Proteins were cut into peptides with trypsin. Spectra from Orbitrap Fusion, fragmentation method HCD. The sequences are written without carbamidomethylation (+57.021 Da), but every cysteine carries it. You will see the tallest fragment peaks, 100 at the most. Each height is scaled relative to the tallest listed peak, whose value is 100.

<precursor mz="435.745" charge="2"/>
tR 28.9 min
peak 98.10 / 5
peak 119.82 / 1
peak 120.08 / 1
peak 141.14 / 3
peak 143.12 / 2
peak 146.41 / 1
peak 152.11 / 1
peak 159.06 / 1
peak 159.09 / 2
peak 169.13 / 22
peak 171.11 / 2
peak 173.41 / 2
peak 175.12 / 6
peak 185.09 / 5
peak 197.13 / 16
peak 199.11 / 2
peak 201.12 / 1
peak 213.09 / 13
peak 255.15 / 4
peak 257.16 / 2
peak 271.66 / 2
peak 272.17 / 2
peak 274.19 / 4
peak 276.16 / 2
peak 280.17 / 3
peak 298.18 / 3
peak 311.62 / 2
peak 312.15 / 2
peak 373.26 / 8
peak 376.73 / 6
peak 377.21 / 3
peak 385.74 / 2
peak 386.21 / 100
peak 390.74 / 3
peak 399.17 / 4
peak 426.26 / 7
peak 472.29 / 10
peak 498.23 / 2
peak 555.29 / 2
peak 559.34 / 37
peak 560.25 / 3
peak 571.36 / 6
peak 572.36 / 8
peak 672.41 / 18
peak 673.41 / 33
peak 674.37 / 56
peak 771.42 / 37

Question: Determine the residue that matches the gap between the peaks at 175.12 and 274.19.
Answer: The gap equals 99.07 and corresponds to valine (V), which has a residue mass of 99.07.

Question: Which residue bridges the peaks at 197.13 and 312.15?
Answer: The peaks are 115.02 apart, matching aspartate (D) with residue mass 115.03.

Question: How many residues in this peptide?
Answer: Residue count: 7.

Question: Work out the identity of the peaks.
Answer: imm W 159.09; a2 169.13; y1 175.12; internal-PD-CO 185.09; b2 197.13; internal-PD 213.09; y2-NH3 257.16; y4-NH3²⁺ 271.66; y2 274.19; y4²⁺ 280.17; b3 312.15; y3 373.26; y6-H2O²⁺ 377.21; y6²⁺ 386.21; internal-PDW 399.17; b4 498.23; y4 559.34; y5 674.37; y6 771.42

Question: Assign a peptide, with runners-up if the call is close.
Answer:
1. VPDWVVR [0.99]

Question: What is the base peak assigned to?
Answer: m/z 386.21, ion y6²⁺, the last 6 residues (PDWVVR), charge 2+.

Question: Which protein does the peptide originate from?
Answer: Sensor protein KdpD (kdpD2, A0A0D8FTI1), residues 157 to 163.

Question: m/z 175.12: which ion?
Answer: m/z 175.12 is labelled y1, which refers to the last residue (R), charge 1+.

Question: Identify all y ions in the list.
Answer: y1, y2, y3, y4, y5 and y6.